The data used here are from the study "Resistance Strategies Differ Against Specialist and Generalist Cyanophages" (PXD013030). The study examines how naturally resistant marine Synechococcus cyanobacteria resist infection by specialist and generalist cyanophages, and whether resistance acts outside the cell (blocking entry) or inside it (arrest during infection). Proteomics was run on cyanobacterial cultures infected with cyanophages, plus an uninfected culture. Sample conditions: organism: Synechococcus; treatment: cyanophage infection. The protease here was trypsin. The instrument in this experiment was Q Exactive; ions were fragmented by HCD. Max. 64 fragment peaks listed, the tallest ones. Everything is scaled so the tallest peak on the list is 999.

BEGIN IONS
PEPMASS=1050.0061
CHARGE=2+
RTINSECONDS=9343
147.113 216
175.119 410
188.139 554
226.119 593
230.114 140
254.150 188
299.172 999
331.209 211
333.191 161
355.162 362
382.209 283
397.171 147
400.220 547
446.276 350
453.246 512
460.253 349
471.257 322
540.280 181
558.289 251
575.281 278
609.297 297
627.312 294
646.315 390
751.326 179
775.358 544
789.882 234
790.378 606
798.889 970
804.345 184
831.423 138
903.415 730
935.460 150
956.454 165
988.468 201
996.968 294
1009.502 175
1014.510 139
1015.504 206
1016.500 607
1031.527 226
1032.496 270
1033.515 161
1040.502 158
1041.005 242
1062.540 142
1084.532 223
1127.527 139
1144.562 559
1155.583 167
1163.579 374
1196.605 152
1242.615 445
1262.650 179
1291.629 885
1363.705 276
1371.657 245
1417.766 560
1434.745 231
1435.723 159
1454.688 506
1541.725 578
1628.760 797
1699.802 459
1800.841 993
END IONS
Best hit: [Carbamidomethyl]-LQTASSYFQLQEADEGVR - 70%
Measured neutral mass: 2097.998 Da
Marked peaks: 175.119 -> y1, 331.209 -> y3, 460.253 -> y4, 575.281 -> y5, 646.315 -> y6, 775.358 -> y7, 903.415 -> y8, 1016.500 -> y9, 1144.562 -> y10, 1291.629 -> y11, 1454.688 -> y12, 1541.725 -> y13, 1628.760 -> y14, 1699.802 -> y15, 1800.841 -> y16, 299.172 -> b2, 400.220 -> b3, 471.257 -> b4, 558.289 -> b5, 1196.605 -> b10, 1127.527 -> y10-NH3, 382.209 -> b3-H2O, 453.246 -> b4-H2O, 540.280 -> b5-H2O, 627.312 -> b6-H2O, 790.378 -> b7-H2O, 1041.005 -> precursor-H2O(2+), 230.114 -> int. QT